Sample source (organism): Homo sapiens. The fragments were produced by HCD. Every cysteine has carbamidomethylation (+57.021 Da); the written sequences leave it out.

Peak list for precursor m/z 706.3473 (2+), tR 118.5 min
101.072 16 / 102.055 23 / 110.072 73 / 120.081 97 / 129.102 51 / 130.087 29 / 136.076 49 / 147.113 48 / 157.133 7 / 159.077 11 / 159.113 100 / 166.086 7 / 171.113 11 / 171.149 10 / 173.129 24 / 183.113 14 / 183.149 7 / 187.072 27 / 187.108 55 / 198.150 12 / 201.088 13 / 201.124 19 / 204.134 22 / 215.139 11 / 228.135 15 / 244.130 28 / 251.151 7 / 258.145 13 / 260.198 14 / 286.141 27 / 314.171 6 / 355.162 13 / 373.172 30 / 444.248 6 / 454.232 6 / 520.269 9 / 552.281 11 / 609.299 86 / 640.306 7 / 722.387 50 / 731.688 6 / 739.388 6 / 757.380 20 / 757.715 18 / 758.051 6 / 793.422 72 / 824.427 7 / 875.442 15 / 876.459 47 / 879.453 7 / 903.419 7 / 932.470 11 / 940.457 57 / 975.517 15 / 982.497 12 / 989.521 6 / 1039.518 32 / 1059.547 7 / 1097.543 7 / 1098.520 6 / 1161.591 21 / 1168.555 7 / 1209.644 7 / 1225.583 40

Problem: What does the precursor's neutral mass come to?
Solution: (m/z − 1.00728) × 2 = 1410.680 Da.

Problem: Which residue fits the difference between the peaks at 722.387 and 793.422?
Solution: Difference 71.035, in line with alanine (A) (residue mass 71.037).

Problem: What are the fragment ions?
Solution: 552.281 = y4 | 609.299 = y5 +G | 722.387 = y6 +I | 793.422 = y7 +A | 940.457 = y8 +M(+15.99) | 1039.518 = y9 +V | 520.269 = y9²⁺ | 1168.555 = y10 +E | 1225.583 = y11 +G | 187.108 = b2 +SV | 244.130 = b3 +G | 373.172 = b4 +E | 876.459 = y8-CH4SO | 1161.591 = y11-CH4SO | 355.162 = b4-H2O | 454.232 = b5-H2O | 159.113 = a2 | 159.077 = int(GE-CO) | 171.113 = int(IG) | 187.072 = int(GE) | 286.141 = int(VGE) | 102.055 = imm E | 120.081 = imm F

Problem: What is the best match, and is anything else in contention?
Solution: SVGEVM(+15.99)AIGRTFE
Certainty: 99%

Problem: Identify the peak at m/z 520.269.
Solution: Assignment for m/z 520.269: y9²⁺, i.e. the last 9 residues (VMAIGRTFE), charge 2+.

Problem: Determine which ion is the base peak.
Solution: m/z 159.113 is assigned as a2, that is, the first 2 residues (SV), charge 1+, minus CO.